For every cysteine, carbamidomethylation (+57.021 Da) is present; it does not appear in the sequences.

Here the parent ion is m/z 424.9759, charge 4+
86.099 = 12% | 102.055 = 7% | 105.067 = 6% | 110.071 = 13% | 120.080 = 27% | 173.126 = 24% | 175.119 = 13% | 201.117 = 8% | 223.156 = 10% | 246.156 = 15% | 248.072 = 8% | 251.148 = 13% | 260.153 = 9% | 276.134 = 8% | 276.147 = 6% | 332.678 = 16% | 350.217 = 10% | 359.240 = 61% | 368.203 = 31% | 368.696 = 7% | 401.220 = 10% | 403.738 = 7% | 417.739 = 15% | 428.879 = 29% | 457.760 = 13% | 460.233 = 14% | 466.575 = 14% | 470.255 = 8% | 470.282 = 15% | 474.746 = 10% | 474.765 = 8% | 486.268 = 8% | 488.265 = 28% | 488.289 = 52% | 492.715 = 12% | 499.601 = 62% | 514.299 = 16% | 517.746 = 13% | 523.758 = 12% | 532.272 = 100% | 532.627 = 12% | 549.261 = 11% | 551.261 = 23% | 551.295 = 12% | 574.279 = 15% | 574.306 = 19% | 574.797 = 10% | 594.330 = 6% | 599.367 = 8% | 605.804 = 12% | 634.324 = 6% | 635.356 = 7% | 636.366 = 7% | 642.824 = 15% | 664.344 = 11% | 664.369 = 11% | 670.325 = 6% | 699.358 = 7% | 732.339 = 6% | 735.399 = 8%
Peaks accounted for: 175.119: y1 | 260.153: y4++ | 634.324: y5 | 460.233: y8++ | 517.746: y9++ | 574.279: y10++ | 642.824: y11++ | 428.879: y11+++ | 699.358: y12++ | 466.575: y12+++ | 499.601: y13+++ | 532.627: y14+++ | 401.220: y3-NH3 | 201.117: y3-NH3++ | 251.148: y4-H2O++ | 732.339: y6-NH3 | 173.126: a2 | 350.217: int. VLH | 86.099: immonium L/I | 110.071: immonium H
Ranking:
- TVVLHIDGLDDTSRR: very strong
Molecular formula: C71H121N23O25
Calculated monoisotopic mass: 1695.8904 Da
Precursor error: -9.4 ppm
Explained intensity: 32%
Cleavages seen: 10 of 14
Protein: Armadillo repeat-containing protein 1 (ARMC1, Q9NVT9)
Species: Homo sapiens
Order not shown by the fragments: G8-D10, T12-R14

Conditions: This one is from Homo sapiens. Shotgun proteome profiling of a human induced pluripotent stem cell line using a long monolithic silica C18 column without prefractionation. Replicate injections were measured to build a protein database; no experimental comparison is designed. Experimental condition: material: induced pluripotent stem cells; strain: 32R1-P32. Peptides were generated by digestion with trypsin. Spectra from TripleTOF 5600.